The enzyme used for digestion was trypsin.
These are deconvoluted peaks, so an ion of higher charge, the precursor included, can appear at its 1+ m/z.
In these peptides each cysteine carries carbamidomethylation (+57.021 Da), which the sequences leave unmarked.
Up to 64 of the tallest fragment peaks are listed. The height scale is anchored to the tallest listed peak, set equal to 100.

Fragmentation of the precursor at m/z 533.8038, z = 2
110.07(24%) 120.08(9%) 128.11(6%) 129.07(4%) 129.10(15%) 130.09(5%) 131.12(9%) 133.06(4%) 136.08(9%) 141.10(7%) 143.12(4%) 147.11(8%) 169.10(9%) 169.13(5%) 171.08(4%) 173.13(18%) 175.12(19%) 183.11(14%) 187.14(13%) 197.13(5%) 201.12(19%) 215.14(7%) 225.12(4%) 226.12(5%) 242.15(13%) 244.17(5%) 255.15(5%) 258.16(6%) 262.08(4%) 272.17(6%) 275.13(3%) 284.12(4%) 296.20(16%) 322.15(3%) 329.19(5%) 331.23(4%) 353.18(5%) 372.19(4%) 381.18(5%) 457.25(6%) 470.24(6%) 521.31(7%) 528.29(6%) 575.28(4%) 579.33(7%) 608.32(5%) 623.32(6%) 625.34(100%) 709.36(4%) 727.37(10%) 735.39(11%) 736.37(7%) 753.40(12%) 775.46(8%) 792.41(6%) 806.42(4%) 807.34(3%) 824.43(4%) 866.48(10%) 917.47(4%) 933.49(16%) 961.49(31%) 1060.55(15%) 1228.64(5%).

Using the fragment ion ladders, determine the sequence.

The precursor, m/z 533.8038 with charge state 2+, has neutral mass 1065.593 Da.

y series (read from the C-terminus; start 19.018, water plus a proton):
y1 175.12: +156.10 = R
y2 272.17: +97.05 = P
y3 329.19: +57.02 = G
y? 457.25: +128.06 = a gap (could be Q, or A + G, in either order)
y? 528.29: +71.04 = A
y? 625.34: +97.05 = P
y? 753.40: +128.06 = Q
y? 866.48: +113.08 = L/I
MH+ - last y ion: 200.12 = a gap (could be L/I + S, or T + V, in either order)

Reading, N- to C-terminus: [200.12 Da]LQPA[128.06 Da]GPR (unresolved stretches are given as masses). Mass does not tell L from I, so L stands for either.

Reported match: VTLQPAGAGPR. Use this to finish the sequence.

The gap of 200.12 is VT, calculated 200.116.
The gap of 128.06 is GA, calculated 128.059.
Its calculated mass is 1065.593 Da, and the precursor gives 1065.593.

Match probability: 99%
Fragment annotation: 129.07 internal-AG, 141.10 internal-PA-28, 169.10 internal-PA, 173.13 a2, 175.12 y1, 183.11 b2-18, 187.14 internal-TL-28, 197.13 internal-TL-18, 201.12 b2, 215.14 internal-TL, 226.12 internal-QP, 242.15 internal-LQ, 255.15 y2-17, 272.17 y2, 296.20 b3-18, 329.19 y3, 457.25 y5, 521.31 b5-18, 528.29 y6, 608.32 y7-17, 625.34 y7, 736.37 y8-17, 753.40 y8, 866.48 y9